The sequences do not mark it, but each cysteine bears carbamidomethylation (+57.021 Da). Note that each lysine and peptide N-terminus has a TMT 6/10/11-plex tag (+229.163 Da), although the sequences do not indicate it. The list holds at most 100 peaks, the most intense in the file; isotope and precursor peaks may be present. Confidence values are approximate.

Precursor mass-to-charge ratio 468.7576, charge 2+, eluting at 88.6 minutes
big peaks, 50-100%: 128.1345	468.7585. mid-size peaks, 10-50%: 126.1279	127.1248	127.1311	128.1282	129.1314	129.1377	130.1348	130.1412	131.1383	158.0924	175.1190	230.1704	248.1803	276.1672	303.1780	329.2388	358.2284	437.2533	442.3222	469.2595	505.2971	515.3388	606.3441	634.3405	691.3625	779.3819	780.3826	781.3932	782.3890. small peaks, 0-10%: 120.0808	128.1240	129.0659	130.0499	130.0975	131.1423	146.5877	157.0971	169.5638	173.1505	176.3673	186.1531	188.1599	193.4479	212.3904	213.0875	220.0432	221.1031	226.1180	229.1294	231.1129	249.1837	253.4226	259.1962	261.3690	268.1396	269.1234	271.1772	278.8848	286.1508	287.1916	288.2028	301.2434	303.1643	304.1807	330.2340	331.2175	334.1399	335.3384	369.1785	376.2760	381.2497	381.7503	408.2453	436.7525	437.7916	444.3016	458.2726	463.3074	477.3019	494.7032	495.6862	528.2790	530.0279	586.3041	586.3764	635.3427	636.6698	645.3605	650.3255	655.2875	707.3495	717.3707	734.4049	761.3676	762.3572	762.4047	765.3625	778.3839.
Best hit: GAFEGAR (prob. 95%)
Mods: only the fixed ones; Molecular formula: C38[13C]4H66N11[15N]O12; Theoretical neutral mass: 935.5028 Da; Mass error: -2.3 ppm; Intensity explained: 67%; Bonds covered: 6 of 6; Protein: C-type mannose receptor 2 (MRC2, Q9UBG0); Residues: 1445-1451; Organism: Homo sapiens; Precursor neutral mass: 935.501 Da; Residues whose order the peaks leave open: none
Annotated peaks:
| m/z | ion |
|---|---|
| 468.7585 | parent 2+ |
| 128.1345 | tag reporter |
| 175.1190 | y1 |
| 127.1311 | tag reporter |
| 130.1412 | tag reporter |
| 230.1704 | whole tag |
| 128.1282 | tag reporter |
| 505.2971 | b3 |
| 303.1780 | y3 |
| 158.0924 | y1-NH3 |
| 691.3625 | b5 |
| 127.1248 | tag reporter |
| 129.1314 | tag reporter |
| 469.2595 | parent 2+ M+1 |
| 126.1279 | tag reporter |
| 358.2284 | b2 |
| 634.3405 | b4 |
| 131.1383 | tag reporter |
| 130.1348 | tag reporter |
| 129.1377 | tag reporter |
| 606.3441 | a4 |
| 120.0808 | F immonium |
| 287.1916 | b1 |
| 286.1508 | y3-NH3 |
| 330.2340 | a2 |
| 734.4049 | a6 |
| 229.1294 | y2-NH3 |
| 635.3427 | b4 M+1 |
| 477.3019 | a3 |
| 259.1962 | a1 |
| 334.1399 | int. FEG |
| 650.3255 | y6 |
| 762.4047 | b6 |
| 304.1807 | y3 M+1 |
| 131.1423 | tag reporter |
| 128.1240 | tag reporter |

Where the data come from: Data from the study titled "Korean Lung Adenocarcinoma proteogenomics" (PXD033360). Derived from Homo sapiens. The sample: material: lung tissue; clinical group: never-smoker lung adenocarcinoma without EGFR or ALK alteration; extract: tryptic peptides, high-pH reversed-phase fraction, global proteome; fraction: 8. Digest: trypsin. Peptides were fragmented with HCD and the spectra were recorded on Q Exactive.